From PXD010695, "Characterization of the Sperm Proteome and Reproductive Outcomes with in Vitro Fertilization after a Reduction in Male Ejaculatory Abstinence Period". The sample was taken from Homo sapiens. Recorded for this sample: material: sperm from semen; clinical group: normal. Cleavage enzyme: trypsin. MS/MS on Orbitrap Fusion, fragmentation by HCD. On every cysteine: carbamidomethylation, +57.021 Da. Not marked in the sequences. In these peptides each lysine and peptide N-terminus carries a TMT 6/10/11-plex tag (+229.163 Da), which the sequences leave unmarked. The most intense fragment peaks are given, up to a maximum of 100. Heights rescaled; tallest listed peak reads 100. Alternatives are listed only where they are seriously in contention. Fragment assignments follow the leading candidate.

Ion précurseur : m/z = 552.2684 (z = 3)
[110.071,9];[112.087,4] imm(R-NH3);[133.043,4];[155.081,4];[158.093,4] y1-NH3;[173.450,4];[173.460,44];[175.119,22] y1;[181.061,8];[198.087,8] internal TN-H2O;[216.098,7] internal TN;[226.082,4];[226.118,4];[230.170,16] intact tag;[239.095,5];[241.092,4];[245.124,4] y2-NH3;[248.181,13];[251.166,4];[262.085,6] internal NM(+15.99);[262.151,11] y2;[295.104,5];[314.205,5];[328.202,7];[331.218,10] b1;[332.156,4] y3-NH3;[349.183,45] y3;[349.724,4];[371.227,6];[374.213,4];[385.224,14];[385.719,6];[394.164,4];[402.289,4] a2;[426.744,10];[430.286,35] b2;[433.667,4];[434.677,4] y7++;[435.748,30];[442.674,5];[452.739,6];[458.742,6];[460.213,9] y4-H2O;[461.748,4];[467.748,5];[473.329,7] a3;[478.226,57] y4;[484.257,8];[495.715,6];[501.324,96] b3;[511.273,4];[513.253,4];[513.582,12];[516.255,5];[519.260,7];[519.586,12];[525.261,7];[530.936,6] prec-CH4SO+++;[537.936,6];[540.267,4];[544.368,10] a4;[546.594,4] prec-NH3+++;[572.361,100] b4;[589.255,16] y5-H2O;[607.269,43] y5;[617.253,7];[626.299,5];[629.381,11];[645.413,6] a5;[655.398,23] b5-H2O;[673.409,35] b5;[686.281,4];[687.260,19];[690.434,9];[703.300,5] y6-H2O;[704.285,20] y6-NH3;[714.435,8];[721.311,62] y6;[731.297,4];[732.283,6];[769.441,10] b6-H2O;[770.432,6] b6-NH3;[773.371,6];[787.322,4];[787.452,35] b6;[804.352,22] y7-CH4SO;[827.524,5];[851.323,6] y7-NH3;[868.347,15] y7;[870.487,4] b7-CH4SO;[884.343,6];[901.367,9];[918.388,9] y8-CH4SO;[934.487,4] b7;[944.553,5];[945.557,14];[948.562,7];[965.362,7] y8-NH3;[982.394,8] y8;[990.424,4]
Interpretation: TVAATNM(+15.99)NEESSR - 0.99
PTMs: oxidation on M7
Elemental formula: C62[13C]4H112N19[15N]O27S
Monoisotopic mass: 1653.7831 Da
Residues the ladder does not order: none